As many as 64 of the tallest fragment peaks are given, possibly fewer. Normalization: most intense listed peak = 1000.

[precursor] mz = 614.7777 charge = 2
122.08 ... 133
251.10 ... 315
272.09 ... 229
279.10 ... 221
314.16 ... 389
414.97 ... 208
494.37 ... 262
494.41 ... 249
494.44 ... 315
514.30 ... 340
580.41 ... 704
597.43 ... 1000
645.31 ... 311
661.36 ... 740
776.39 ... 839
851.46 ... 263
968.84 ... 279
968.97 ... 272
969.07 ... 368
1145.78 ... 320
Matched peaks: b3-H2O (272.09); y4 (514.30); y5 (661.36); y6 (776.39)
Possible sequences: {"SSDYDFELPR": 0.90}
Mods: none
Elemental formula: C54H77N13O20
Calculated mass: 1227.5408 Da
Mass error: +0.1 ppm
Explained intensity: 28%
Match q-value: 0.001
Source protein: 2-(3-amino-3-carboxypropyl)histidine synthase subunit 1 (SS50377_12464, V6M2J8)
Protein positions: 3-12

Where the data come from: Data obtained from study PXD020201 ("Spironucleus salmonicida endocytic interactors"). The specimen is from Spironucleus salmonicida. Experimental condition: extract: native anti-HA co-immunoprecipitation eluate. The digesting enzyme was trypsin. Spectra were acquired on Orbitrap Fusion Lumos.